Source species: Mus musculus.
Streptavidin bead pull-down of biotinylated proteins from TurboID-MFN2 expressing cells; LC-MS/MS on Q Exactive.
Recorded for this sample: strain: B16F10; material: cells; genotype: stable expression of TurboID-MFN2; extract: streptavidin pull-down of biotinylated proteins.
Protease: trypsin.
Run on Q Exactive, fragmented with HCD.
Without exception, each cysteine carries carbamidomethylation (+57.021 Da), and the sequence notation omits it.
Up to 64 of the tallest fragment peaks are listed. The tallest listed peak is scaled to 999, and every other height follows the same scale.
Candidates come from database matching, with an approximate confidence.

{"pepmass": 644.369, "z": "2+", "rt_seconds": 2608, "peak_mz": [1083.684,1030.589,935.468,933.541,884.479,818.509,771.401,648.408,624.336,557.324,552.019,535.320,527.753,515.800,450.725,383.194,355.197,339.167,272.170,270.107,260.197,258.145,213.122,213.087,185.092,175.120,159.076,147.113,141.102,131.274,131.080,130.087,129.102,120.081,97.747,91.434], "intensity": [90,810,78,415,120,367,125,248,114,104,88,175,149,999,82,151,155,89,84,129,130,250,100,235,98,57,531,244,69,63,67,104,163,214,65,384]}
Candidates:
- TGVPDGIIQFIK, secure, 99%
Molecular formula: C60H98N14O17
Explained intensity: 76%
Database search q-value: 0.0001
Protein: General transcription and DNA repair factor IIH helicase/translocase subunit XPB (Ercc3, P49135)
Precursor neutral mass: 1286.723 Da
Residues whose order the peaks leave open: T1-G2, G6-I7, Q9-F10
Explained peaks: 515.800 [y9^2+] | 1030.589 [y9] | 159.076 [b2] | 933.541 [y8] | 818.509 [y7] | 258.145 [b3] | 648.408 [y5] | 147.113 [y1] | 213.087 [int. PD] | 120.081 [F immonium] | 535.320 [y4] | 129.102 [y1-H2O] | 355.197 [b4] | 383.194 [int. PDGI] | 260.197 [y2] | 270.107 [int. PDG] | 624.336 [int. PDGIIQ] | 130.087 [y1-NH3] | 185.092 [int. PD-CO] | 131.080 [a2]